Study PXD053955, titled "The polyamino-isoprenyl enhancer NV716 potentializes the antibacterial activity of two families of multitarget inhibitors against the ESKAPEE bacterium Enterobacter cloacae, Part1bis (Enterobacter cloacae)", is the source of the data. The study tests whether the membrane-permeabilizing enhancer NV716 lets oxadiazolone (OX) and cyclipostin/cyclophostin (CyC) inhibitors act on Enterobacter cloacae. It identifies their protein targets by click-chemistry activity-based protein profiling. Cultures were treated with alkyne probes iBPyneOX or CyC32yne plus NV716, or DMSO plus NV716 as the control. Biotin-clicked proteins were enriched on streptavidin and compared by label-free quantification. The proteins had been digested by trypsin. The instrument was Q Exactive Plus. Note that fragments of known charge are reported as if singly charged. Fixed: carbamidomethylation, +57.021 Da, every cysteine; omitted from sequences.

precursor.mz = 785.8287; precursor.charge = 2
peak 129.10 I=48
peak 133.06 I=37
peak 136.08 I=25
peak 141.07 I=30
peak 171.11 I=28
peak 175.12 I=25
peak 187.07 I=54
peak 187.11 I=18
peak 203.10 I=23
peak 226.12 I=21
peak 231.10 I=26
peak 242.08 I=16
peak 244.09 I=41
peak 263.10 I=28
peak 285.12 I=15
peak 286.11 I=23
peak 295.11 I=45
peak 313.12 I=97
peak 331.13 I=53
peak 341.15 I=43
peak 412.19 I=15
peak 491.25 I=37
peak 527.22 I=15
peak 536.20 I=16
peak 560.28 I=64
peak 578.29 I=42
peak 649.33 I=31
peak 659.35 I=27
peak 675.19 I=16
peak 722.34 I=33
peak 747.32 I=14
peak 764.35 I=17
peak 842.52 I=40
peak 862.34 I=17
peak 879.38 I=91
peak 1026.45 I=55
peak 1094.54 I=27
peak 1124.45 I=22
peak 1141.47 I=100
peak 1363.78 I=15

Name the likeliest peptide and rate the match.
ADGSVDFDDASKTEN 0.99

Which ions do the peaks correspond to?
133.06	y1+
491.25	y4+
578.29	y5+
649.33	y6+
764.35	y7+
879.38	y8+
1026.45	y9+
1141.47	y10+
187.07	b2+
244.09	b3+
331.13	b4+
747.32	y7-NH3+
862.34	y8-NH3+
1124.45	y10-NH3+
313.12	b4-H2O+
412.19	b5-H2O+
187.11	internal SV
203.10	internal TE-CO
231.10	internal TE
263.10	internal DF

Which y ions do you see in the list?
y1, y4, y5, y6, y7, y8, y9 and y10.

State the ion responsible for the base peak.
The m/z 1141.47 peak is y10+, meaning the last 10 residues (DFDDASKTEN), charge 1+.

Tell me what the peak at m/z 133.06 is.
m/z 133.06: y1+, the last residue (N), charge 1+.